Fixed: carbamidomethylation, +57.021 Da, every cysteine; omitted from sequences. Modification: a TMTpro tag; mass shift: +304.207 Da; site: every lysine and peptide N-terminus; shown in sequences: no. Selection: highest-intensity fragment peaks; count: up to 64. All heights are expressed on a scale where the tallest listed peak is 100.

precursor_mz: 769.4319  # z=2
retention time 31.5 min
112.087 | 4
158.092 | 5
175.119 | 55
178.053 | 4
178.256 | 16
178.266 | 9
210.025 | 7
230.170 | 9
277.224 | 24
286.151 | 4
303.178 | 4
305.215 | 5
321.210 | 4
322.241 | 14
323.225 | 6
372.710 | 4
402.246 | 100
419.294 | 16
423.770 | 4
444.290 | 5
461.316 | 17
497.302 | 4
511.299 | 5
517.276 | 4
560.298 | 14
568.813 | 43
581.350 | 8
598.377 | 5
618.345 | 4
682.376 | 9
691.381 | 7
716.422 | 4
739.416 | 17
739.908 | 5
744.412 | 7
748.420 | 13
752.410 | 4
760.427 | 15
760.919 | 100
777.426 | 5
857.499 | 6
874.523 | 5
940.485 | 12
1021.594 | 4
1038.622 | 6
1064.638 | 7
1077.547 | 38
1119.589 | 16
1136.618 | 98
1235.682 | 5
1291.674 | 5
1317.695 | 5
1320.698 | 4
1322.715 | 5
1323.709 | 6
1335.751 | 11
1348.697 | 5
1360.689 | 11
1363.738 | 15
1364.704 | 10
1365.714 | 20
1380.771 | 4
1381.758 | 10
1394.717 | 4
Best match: RHYLFDVQR
ID confidence: 0.99
Mods: only the fixed ones
Theoretical neutral mass: 1536.8486 Da
Explained intensity: 69%
Backbone bonds with an ion: 8 of 8
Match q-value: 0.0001
Protein's organism: Mus musculus
Stretches of unproven order: none
Peak annotations: 112.087 [imm R-NH3]; 158.092 [y1-NH3]; 175.119 [y1]; 286.151 [y2-NH3]; 303.178 [y2]; 305.215 [tag ion]; 402.246 [y3]; 461.316 [b1]; 511.299 [b5++]; 517.276 [y4]; 560.298 [b6-NH3++]; 568.813 [b6++]; 581.350 [b2-NH3]; 598.377 [b2]; 618.345 [b7++]; 682.376 [b8++]; 744.412 [b3-NH3]; 760.427 [prec-H2O++]; 760.919 [prec-NH3++]; 777.426 [y6]; 857.499 [b4-NH3]; 874.523 [b4]; 940.485 [y7]; 1021.594 [b5]; 1077.547 [y8]; 1119.589 [b6-NH3]; 1136.618 [b6]; 1235.682 [b7]; 1335.751 [a8]; 1363.738 [b8]

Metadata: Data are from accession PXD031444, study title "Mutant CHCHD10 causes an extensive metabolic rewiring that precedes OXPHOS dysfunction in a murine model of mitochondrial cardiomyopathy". The sample was prepared from Mus musculus. Conditions of this sample: material: heart. The proteins were cleaved with trypsin. The peptide ions were fragmented by HCD; the mass spectrometer was Orbitrap Fusion Lumos.